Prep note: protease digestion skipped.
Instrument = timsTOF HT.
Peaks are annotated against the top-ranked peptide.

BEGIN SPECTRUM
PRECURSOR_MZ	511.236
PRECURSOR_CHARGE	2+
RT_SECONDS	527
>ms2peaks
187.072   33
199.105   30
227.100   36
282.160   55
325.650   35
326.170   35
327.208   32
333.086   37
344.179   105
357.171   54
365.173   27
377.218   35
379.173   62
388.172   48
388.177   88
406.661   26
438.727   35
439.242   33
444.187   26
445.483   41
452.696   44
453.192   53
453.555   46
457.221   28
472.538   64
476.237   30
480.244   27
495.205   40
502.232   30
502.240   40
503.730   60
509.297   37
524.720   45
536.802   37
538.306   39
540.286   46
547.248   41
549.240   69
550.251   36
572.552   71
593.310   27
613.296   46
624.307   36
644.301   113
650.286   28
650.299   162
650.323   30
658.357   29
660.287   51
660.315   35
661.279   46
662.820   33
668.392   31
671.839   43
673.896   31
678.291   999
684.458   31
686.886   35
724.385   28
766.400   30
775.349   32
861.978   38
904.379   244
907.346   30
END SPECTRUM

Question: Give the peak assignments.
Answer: 344.179 -> y3 +PEV, 549.240 -> b5, 678.291 -> b6 +E, 775.349 -> b7 +P, 388.172 -> b7^2, 904.379 -> b8 +E, 452.696 -> b8^2, 326.170 -> y3-H2O, 357.171 -> b3-H2O, 660.287 -> b6-H2O, 379.173 -> b7-H2O^2, 444.187 -> b8-NH3^2, 650.286 -> a6, 502.232 -> precursor-H2O^2, 199.105 -> internal-EP-CO, 227.100 -> internal-EP

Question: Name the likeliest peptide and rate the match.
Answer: MSRSSEPEV, probability 95%

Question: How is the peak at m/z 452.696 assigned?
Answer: The signal at m/z 452.696 is annotated b8^2: the first 8 residues (MSRSSEPE), charge 2+.

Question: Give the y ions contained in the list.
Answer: y3.

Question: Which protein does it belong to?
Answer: Seminal vesicle secretory protein 4 (Svs4, P18419), residues 47 to 55.

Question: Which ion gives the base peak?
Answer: m/z 678.291: b6, the first 6 residues (MSRSSE), charge 1+.